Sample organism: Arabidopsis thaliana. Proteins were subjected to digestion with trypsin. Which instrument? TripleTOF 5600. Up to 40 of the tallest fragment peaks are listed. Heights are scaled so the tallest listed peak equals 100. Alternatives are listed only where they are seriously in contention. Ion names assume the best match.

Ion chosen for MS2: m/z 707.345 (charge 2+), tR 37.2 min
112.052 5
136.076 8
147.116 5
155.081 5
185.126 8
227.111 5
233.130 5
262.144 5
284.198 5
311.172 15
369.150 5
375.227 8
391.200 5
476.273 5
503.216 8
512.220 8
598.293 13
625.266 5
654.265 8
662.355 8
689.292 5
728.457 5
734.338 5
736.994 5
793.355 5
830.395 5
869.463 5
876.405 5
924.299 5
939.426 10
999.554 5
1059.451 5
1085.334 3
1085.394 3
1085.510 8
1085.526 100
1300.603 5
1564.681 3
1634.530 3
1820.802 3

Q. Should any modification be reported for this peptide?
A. Negative.

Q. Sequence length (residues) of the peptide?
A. 12 residues long.

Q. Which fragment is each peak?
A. Imm-Y (136.076); y(2) (262.144); b(3)-H2O (311.172); y(3) (375.227); y(10)-H2O^2+ (598.293); y(6) (830.395); b(8) (876.405); y(9) (1085.510); y(11) (1300.603)

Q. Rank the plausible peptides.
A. LSQPGTYEYLDK, probability 99%

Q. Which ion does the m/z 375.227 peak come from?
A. m/z 375.227 = y(3); the last 3 residues (LDK), charge 1+.